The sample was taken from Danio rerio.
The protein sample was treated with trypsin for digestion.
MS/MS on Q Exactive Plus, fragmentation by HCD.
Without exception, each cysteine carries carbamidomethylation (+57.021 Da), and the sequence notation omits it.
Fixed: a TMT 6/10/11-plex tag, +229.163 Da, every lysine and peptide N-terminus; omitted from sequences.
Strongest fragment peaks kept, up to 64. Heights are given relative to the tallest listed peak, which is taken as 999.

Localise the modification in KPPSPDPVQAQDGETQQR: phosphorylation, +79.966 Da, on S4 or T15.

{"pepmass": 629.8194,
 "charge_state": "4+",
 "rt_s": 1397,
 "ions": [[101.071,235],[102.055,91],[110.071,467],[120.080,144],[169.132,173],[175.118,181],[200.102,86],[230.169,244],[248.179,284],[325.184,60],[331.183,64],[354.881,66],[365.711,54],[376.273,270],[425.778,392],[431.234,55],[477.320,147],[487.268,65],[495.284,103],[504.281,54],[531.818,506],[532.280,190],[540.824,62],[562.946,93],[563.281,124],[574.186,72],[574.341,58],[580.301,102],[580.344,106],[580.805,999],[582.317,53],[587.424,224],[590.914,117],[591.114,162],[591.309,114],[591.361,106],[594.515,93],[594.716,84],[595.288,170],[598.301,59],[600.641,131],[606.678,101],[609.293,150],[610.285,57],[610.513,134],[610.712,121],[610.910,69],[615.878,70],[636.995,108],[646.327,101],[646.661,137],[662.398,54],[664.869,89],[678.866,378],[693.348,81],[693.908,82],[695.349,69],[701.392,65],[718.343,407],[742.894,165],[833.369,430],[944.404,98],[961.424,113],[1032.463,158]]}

The modification resides on S4; written in full, KPPS(+79.97)PDPVQAQDGETQQR. ion(s): b6++ at 580.805, y6 at 718.343 and y7 at 833.369 | fits: S4 | does not fit: T15.

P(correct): 99%
Fragment ions: 101.071 (imm(Q)), 102.055 (imm(E)), 175.118 (y1), 200.102 (int(QA)), 230.169 (intact tag), 325.184 (int(PVQ)), 425.778 (b4-H3PO4++), 431.234 (y3), 531.818 (b6-H3PO4++), 532.280 (y4), 574.186 (int(PPS(+79.97)PD)), 580.344 (b7-H3PO4++), 580.805 (b6++), 587.424 (b1), 678.866 (b8++), 693.908 (b9-H3PO4++), 718.343 (y6), 742.894 (b9++), 833.369 (y7), 944.404 (y8-NH3), 961.424 (y8), 1032.463 (y9)